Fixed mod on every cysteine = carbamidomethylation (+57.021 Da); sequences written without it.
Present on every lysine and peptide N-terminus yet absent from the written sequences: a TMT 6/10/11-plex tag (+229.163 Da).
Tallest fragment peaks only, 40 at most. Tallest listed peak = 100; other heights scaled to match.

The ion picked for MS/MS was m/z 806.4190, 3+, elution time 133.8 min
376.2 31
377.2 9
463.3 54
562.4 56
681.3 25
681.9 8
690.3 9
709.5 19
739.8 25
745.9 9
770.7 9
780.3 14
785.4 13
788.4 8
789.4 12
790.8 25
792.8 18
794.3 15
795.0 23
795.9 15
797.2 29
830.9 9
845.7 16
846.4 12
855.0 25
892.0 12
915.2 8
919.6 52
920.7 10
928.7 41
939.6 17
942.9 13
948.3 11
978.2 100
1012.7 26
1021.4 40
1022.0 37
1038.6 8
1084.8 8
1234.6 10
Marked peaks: y1 +K at 376.2, y2 +S at 463.3, y3 +V at 562.4, y4 +F at 709.5, y6 +ET at 939.6, y7 +V at 1038.6, y12²⁺ at 792.8, b10²⁺ at 690.3, b11²⁺ +V at 739.8, b13²⁺ +ET at 855.0, b14²⁺ +F at 928.7, b15²⁺ +V at 978.2, b16²⁺ +S at 1021.4, b14-H2O²⁺ at 919.6, b16-H2O²⁺ at 1012.7, y1 iso1 at 377.2
Candidate sequences: {"YHESSQMSSLVETFVSK": "high"}
Molecular formula: C101[13C]8H171N23[15N]2O34S | Calculated monoisotopic mass: 2416.2350 Da | Precursor error: +0.1 ppm | Intensity explained: 60% | Bonds covered: 7 of 16 | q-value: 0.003 | From protein: ATP-dependent RNA helicase DHX29 (DHX29, Q7Z478) | Protein positions: 956-972 | Organism: Homo sapiens

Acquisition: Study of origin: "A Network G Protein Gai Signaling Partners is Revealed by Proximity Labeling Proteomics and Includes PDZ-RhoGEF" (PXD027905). Derived from Homo sapiens. Protein cleavage by trypsin. Recorded with CID fragmentation (instrument: Orbitrap Fusion). Fragments were measured at unit resolution, so match them within 0.5 m/z.